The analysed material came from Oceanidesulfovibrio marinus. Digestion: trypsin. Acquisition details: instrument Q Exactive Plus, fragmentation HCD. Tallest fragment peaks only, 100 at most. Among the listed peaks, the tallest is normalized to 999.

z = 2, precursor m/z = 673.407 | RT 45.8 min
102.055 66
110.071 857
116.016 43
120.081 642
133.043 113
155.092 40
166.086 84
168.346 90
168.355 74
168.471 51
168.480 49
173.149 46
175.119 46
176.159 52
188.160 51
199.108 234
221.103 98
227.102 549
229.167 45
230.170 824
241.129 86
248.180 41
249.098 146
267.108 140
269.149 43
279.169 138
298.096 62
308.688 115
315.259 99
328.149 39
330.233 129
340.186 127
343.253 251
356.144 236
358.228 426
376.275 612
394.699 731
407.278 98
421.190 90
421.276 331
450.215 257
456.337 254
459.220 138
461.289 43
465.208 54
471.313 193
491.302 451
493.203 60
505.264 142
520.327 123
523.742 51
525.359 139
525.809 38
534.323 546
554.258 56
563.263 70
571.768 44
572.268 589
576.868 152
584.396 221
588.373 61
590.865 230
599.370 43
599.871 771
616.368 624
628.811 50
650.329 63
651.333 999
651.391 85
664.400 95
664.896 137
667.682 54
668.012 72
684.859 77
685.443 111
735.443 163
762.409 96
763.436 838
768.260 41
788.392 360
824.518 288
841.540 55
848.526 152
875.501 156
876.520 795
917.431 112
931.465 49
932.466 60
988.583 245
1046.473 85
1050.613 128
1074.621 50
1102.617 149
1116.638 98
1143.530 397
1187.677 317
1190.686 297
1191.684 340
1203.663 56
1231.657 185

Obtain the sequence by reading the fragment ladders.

The precursor appears at m/z 673.407 with charge 2+; its neutral mass is 1344.799 Da.

y series, C-terminal residue first, counted from water plus a proton (19.018):
y1 166.086: +147.068 = F
y2 279.169: +113.083 = L/I
y4 505.264: +226.095 = possibly E + P
y6 762.409: +257.145 = possibly R + T
y7 875.501: +113.092 = L/I
y8 988.583: +113.082 = L/I
Whole peptide (MH+) minus the last y ion: 357.22 = Q with the terminal +229.16

For the b series, read from the N-terminus and start from a proton (1.007):
b1 358.228: +357.221 = Q with the terminal +229.16
b2 471.313: +113.085 = L/I
b3 584.396: +113.083 = L/I
b4 685.443: +101.047 = T
b5 841.540: +156.097 = R

Together the steps give (+229.16)-QLLTR<226.095>LF, with each open stretch written as its mass. Leu and Ile weigh the same, so both are written L.

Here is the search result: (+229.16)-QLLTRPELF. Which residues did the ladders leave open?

PE weighs 226.095, for the gap of 226.095.
Calculated mass 1344.797 Da; observed 1344.799 Da.

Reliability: almost certain
Ion assignments: {"102.055": "immonium E", "120.081": "immonium F", "166.086": "y1+", "230.170": "tag ion", "279.169": "y2+", "330.233": "a1+", "340.186": "PEL internal", "358.228": "b1+", "421.276": "b5++", "461.289": "b6-NH3++", "471.313": "b2+", "505.264": "y4+", "525.809": "b7-NH3++", "534.323": "b7++", "584.396": "b3+", "590.865": "b8++", "664.400": "prec-H2O++", "664.896": "prec-NH3++", "685.443": "b4+", "762.409": "y6+", "824.518": "b5-NH3+", "841.540": "b5+", "875.501": "y7+", "988.583": "y8+", "1050.613": "b7-NH3+"}